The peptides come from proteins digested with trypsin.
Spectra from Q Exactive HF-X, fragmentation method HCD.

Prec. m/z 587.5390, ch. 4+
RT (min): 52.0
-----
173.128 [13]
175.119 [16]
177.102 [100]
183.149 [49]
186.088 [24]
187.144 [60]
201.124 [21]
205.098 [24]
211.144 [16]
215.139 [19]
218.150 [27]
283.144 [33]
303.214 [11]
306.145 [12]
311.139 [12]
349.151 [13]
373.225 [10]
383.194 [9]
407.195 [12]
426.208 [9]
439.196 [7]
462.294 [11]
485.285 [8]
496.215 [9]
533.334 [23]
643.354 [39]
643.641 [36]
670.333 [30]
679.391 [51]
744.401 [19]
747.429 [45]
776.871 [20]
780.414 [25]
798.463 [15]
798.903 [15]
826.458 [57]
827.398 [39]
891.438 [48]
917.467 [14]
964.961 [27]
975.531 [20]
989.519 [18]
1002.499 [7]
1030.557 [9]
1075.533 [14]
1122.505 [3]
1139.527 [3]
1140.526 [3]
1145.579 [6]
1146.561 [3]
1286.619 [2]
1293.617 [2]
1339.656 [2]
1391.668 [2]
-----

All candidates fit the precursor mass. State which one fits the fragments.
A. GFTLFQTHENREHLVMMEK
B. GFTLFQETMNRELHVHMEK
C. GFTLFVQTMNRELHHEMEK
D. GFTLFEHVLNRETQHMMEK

Pick A, GFTLFQTHENREHLVMMEK.

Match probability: 99%
Explained peaks:
y3 407.195
y10 1286.619
y12²⁺ 776.871
y13²⁺ 827.398
y14²⁺ 891.438
y15²⁺ 964.961
y15³⁺ 643.641
y18²⁺ 1145.579
b2 205.098
b3 306.145
a2 177.102
internal-QTHE 496.215